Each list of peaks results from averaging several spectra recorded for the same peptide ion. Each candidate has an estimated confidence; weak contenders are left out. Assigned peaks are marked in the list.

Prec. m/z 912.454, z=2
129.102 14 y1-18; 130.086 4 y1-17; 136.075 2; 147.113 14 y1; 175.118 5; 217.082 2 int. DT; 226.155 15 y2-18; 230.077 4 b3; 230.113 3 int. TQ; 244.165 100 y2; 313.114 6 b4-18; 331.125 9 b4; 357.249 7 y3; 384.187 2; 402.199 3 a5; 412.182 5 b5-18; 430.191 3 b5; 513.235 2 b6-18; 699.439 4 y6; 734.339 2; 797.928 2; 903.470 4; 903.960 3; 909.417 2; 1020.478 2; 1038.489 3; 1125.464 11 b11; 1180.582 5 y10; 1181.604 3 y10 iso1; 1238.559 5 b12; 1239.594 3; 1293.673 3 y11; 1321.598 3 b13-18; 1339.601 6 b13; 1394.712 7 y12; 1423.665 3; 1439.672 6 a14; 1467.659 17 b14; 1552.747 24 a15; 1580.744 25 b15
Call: GGDTVTLNETDLTQIPK plus a sodium ion in place of a proton (+21.982 Da), site not determined (99%)
From protein: Acid stress chaperone HdeB (hdeB, P0AET2) | Organism: Escherichia coli

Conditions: Material from Escherichia coli was analysed. Peptide fragmentation: HCD.